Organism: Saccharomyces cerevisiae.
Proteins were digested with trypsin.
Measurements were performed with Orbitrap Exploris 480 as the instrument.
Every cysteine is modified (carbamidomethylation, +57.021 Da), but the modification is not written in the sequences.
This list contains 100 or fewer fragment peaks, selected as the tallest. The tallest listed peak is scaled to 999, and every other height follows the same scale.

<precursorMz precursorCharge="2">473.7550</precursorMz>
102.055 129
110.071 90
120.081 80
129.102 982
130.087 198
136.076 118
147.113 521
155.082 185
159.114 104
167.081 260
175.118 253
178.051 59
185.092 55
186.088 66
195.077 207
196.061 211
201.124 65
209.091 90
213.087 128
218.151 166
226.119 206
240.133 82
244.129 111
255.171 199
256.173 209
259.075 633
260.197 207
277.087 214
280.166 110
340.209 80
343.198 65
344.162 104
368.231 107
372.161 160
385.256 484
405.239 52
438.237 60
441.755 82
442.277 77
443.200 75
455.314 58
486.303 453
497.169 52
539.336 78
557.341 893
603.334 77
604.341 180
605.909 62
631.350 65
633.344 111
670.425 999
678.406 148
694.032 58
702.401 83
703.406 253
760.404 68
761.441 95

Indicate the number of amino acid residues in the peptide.
Its length is 8 residues.

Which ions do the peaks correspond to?
  175.118 y1
  385.256 y3
  486.303 y4
  557.341 y5
  670.425 y6
  277.087 b2
  368.231 y3-NH3
  539.336 y5-H2O
  213.087 b2-CH4SO
  259.075 b2-H2O
  372.161 b3-H2O
  443.200 b4-H2O
  102.055 a1
  441.755 precursor-CH4SO^2

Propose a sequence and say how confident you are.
{"EM[Oxidation]IATPIR": "99%"}

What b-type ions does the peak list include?
b2.

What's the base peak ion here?
m/z 670.425: y6, the last 6 residues (IATPIR), charge 1+.

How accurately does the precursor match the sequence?
m/z (calc) = 473.7550; error = +0.1 ppm.

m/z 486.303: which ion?
The identity of the m/z 486.303 peak is y4: the last 4 residues (TPIR), charge 1+.